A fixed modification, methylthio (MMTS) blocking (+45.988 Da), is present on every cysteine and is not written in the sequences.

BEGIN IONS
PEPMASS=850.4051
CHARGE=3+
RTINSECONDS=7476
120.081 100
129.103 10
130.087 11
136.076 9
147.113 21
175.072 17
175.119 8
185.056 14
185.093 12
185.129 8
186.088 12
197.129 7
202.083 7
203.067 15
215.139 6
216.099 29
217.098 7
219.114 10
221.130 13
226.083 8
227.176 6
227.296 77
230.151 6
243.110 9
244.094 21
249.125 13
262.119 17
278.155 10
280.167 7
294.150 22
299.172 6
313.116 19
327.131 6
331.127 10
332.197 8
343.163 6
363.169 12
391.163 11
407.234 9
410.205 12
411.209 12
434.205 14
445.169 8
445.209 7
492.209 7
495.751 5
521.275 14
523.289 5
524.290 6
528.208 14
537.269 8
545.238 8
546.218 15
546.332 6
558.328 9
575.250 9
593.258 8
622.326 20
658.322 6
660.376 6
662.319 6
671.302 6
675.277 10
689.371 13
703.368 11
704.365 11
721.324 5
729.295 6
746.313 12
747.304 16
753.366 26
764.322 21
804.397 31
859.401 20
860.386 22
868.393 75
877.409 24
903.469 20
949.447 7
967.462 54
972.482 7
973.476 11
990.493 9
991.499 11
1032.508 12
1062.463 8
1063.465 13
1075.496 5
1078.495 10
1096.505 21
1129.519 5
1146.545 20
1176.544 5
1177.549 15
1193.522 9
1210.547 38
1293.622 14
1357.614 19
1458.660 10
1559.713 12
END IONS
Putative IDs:
* DSQNTFALLTTFNEVDMTNLM(ox)K 0.99
Calculated mass: 2548.1825 Da; Precursor mass error: +4.3 ppm; Cleavages seen: 19 of 21; Observed mass: 2548.193 Da; Order taken from the database: D1-S2, F6-A7
Peak identities: 147.113 is y1 | 294.150 is y2 | 407.234 is y3 | 521.275 is y4 | 622.326 is y5 | 753.366 is y6 | 868.393 is y7 | 967.462 is y8 | 1096.505 is y9 | 1210.547 is y10 | 1357.614 is y11 | 1458.660 is y12 | 1559.713 is y13 | 203.067 is b2 | 331.127 is b3 | 445.169 is b4 | 546.218 is b5 | 764.322 is b7 | 877.409 is b8 | 990.493 is b9 | 129.103 is y1-H2O | 130.087 is y1-NH3 | 230.151 is y2-CH4SO | 558.328 is y5-CH4SO | 689.371 is y6-CH4SO | 804.397 is y7-CH4SO | 903.469 is y8-CH4SO | 949.447 is y8-H2O | 1032.508 is y9-CH4SO | 1078.495 is y9-H2O | 1146.545 is y10-CH4SO | 1193.522 is y10-NH3 | 1293.622 is y11-CH4SO | 721.324 is y12-NH3²⁺ | 185.056 is b2-H2O | 313.116 is b3-H2O | 528.208 is b5-H2O | 675.277 is b6-H2O | 746.313 is b7-H2O | 747.304 is b7-NH3 | 859.401 is b8-H2O | 860.386 is b8-NH3 | 972.482 is b9-H2O | 175.072 is a2 | 185.129 is int AL | 197.129 is int LT-H2O | 215.139 is int LT | 216.099 is int SQ | 219.114 is int FA | 221.130 is int TF-CO | 226.083 is int NE-H2O | 227.176 is int LL | 243.110 is int QN | 244.094 is int NE | 249.125 is int TF | 262.119 is int FN | 332.197 is int FAL | 343.163 is int NEV | 363.169 is int NTF | 391.163 is int FNE | 434.205 is int NTFA | 492.209 is int TFNE | 120.081 is imm. F | 991.499 is b9 13C

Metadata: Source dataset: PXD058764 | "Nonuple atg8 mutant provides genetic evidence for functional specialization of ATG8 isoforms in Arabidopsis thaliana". Sample source (organism): Arabidopsis thaliana. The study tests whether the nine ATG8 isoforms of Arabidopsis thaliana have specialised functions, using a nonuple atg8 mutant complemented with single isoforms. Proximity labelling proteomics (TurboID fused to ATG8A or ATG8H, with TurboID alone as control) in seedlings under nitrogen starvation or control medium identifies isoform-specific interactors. The digestion used trypsin. Run on Orbitrap Exploris 480, fragmented with HCD.